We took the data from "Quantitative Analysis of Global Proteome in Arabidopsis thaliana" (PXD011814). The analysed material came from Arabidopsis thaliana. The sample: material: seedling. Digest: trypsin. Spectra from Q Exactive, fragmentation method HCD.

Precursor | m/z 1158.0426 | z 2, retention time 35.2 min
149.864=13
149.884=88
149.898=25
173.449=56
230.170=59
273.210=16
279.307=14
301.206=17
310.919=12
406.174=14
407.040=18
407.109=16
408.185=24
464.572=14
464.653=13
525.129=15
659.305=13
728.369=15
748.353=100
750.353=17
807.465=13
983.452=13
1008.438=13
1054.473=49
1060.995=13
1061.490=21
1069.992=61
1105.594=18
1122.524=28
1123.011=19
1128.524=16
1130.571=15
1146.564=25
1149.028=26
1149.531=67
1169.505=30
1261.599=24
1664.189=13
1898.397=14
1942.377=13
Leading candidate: [TMT6plex]-APTNDRFDDLFFYGIDSA with a sodium ion in place of a proton (+21.982 Da); the site is not settled [0.40]; anything else [0.60]
What each peak is:
mz,ion
230.170,cleaved tag
273.210,a1+
301.206,b1+
728.369,b5+
1054.473,y9+
1060.995,b16-H2O++
1061.490,b16-NH3++
1069.992,b16++
1146.564,b8+
1149.028,parent-H2O++
1149.531,parent-NH3++
1169.505,y10+
1261.599,b9+